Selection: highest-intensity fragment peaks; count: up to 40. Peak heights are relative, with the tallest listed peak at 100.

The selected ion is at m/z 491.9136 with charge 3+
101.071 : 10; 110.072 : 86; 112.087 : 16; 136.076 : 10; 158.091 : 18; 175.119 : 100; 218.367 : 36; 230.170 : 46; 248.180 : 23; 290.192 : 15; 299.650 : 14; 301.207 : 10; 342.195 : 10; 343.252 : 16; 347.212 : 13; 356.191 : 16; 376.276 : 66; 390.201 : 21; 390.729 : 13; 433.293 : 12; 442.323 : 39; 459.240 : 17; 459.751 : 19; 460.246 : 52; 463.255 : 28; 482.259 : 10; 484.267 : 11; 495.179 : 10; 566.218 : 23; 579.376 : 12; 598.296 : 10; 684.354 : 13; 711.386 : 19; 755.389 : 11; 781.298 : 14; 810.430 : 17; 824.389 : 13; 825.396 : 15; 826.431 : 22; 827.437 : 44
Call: (tmt)-LVHNSQAC(cam)C(cam)R
Match confidence: very high
Mods: a TMT 6/10/11-plex tag on the N-terminus, carbamidomethylation on C8 and carbamidomethylation on C9; Elemental formula: C56[13C]4H101N20[15N]O18S2; Theoretical neutral mass: 1472.7179 Da; Mass error: +0.7 ppm; Bonds covered: 8 of 9; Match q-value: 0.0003; Protein's organism: Rattus norvegicus
Assigned peaks:
- 175.12: y1
- 495.18: y3
- 566.22: y4
- 781.30: y6
- 343.25: b1
- 442.32: b2
- 579.38: b3
- 290.19: b3^2+
- 347.21: b4^2+
- 390.73: b5^2+
- 158.09: y1-17
- 101.07: imm. Q
- 110.07: imm. H
- 112.09: imm. R-17
- 230.17: intact tag

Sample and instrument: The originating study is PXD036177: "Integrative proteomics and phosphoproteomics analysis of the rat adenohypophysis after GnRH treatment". Taxon: Rattus norvegicus. The sample: material: adenohypophysis; multiplexed conditions: negative control and GnRH (gonadorelin) treated. The peptides come from proteins digested with trypsin. The measurements used Q Exactive HF as the mass spectrometer and HCD for fragmentation.